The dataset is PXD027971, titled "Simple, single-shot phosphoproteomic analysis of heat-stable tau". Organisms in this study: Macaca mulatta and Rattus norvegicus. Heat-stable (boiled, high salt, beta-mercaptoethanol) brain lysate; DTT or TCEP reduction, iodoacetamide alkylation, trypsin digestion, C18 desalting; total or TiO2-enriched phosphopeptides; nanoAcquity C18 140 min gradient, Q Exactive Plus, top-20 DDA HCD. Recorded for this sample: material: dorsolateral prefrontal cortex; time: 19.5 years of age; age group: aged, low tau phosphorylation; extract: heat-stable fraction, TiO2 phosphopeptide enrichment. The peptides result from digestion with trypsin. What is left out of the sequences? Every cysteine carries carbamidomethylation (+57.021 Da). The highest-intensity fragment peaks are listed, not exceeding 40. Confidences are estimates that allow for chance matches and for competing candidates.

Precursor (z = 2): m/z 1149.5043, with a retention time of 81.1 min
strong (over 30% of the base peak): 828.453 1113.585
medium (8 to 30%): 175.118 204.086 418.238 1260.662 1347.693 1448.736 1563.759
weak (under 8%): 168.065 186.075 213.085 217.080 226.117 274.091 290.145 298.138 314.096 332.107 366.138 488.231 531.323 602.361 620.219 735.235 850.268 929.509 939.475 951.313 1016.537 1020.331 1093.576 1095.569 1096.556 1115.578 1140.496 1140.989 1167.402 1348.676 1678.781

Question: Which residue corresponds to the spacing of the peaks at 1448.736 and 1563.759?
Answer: A gap of 115.023 fits aspartate (D), residue mass 115.027.

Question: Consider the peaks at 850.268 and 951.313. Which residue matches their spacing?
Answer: Between the peaks lies a gap of 101.045, matching threonine (T), for which the residue mass is 101.048.

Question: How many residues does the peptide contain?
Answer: 21 amino acid residues.

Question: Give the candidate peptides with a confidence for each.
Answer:
  DSESSNDDTSFPSTPEAIKDR, confident

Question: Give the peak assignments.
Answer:
175.12 → y1
217.08 → internal-SE
290.15 → y2
298.14 → internal-PEA
314.10 → b3-H2O
332.11 → b3
418.24 → y3
531.32 → y4
602.36 → y5
620.22 → b6
735.24 → b7
828.45 → y7
850.27 → b8
929.51 → y8
951.31 → b9
1016.54 → y9
1020.33 → b10-H2O
1095.57 → y10-H2O
1096.56 → y10-NH3
1113.59 → y10
1140.50 → precursor-H2O^2
1140.99 → precursor-NH3^2
1167.40 → b11-H2O
1260.66 → y11
1347.69 → y12
1448.74 → y13
1563.76 → y14
1678.78 → y15

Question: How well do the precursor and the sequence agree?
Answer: m/z calculated: 1149.5038. Resulting error: +0.4 ppm.